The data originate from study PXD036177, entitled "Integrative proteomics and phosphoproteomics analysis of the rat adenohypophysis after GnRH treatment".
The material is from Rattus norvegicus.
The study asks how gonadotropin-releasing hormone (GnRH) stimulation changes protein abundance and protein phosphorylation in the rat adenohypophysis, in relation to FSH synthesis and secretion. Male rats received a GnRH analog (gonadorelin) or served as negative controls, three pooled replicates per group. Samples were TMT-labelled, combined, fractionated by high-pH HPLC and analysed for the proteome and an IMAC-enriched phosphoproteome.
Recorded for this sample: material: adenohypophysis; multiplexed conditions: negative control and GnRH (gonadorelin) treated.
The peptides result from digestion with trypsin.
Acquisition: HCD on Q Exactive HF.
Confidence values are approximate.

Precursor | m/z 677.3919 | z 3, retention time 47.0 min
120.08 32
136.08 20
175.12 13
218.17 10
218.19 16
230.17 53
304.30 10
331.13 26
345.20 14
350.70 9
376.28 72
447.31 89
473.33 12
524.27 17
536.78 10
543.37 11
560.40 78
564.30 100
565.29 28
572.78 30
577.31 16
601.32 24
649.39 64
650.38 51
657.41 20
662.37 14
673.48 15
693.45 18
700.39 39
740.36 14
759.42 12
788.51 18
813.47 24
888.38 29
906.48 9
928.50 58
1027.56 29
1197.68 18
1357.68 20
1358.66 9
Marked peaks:
376.28 y1
447.31 y2
560.40 y3
673.48 y4
788.51 y5
601.32 b3
700.39 b4
813.47 b5
928.50 b6
1027.56 b7
1357.68 b11
543.37 y3-NH3
331.13 SGAD internal
230.17 cleaved tag
What it could be:
1. (+229.16)-QDQVLDVSGADILAK(+229.16) [very strong]
PTMs: a TMT 6/10/11-plex tag on the N-terminus and a TMT 6/10/11-plex tag on K15
Formula: C83[13C]8H154N20[15N]2O29
Calculated mass: 2029.1461 Da
Error: +3.8 ppm
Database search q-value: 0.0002
Protein's organism: Rattus norvegicus
Observed mass: 2029.154 Da